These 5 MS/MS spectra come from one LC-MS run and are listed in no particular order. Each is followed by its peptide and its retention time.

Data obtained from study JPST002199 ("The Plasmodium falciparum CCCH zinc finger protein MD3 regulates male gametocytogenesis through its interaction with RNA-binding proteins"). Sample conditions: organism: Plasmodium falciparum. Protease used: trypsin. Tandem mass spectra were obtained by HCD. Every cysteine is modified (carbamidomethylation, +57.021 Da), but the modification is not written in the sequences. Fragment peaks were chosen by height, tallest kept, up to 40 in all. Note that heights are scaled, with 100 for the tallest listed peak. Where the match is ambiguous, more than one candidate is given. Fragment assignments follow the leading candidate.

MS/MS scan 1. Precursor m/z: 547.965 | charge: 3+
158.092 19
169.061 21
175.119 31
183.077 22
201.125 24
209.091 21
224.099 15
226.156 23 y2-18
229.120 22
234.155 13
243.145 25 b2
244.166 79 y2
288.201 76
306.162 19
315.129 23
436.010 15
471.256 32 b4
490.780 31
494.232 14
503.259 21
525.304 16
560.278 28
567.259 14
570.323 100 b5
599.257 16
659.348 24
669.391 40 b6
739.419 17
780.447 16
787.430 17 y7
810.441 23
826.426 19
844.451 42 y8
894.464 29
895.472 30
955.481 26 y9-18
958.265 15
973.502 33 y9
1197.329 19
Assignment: NKLDVVEGTTNNLPK
Assignment confidence: very strong, 99%
Could also be: -
Eluted at 25.7 min

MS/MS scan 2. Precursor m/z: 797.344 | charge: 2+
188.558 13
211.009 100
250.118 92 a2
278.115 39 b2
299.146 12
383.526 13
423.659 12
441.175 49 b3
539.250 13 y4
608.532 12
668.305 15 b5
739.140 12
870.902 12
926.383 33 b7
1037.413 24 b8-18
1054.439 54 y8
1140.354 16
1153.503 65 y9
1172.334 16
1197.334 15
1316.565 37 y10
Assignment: NYYVQEEENYSR
Assignment confidence: very strong, 99%
Could also be: -
Eluted at 22.2 min

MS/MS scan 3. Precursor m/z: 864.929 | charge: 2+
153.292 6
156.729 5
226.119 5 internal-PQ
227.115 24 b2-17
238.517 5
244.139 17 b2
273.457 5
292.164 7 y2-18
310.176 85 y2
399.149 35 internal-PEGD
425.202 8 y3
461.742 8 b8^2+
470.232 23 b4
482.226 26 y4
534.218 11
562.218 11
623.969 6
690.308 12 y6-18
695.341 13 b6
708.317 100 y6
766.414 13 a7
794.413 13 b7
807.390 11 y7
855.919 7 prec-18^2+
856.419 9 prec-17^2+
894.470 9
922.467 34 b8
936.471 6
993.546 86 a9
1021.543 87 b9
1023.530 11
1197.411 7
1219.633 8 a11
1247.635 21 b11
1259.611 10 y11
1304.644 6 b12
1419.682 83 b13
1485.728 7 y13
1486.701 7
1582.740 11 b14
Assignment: SRPEPQVQVPEGDYK
Assignment confidence: very strong, 99%
Could also be: -
Eluted at 22.8 min

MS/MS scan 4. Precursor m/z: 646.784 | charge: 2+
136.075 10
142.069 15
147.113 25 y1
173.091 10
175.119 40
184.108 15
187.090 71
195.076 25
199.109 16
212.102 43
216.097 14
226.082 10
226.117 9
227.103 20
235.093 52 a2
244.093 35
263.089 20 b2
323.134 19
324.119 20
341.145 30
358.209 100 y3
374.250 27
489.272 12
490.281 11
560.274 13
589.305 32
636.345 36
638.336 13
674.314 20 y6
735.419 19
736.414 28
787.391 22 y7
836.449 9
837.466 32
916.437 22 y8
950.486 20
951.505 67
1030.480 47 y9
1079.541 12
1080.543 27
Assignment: MMNELNSDPNK
Assignment confidence: very strong, 99%
Could also be: -
Another precursor seems to contribute: NPENTVFDAKR/2 at m/z 645.83, with y1 175.119, b2 212.102, b3 341.145, y3 374.250, y5 636.345, y6 735.419
Eluted at 20.0 min

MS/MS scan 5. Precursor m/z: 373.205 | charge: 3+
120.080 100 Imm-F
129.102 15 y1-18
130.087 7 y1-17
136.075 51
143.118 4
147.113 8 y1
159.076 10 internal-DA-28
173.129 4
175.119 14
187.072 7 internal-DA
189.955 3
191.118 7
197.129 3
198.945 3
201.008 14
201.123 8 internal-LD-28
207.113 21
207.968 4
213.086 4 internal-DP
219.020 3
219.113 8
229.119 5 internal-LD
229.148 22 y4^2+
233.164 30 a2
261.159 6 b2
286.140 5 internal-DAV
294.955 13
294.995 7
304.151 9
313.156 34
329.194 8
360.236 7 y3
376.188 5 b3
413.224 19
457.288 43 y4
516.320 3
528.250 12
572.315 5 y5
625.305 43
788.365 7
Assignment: FLDAVDPGRK
Assignment confidence: very strong, 99%
Could also be: -
Another precursor seems to contribute: LFAYPDTHR/3 at m/z 373.86, with y1 175.119, y3 413.224, y4 528.250, y5 625.305, y6 788.365
Eluted at 24.0 min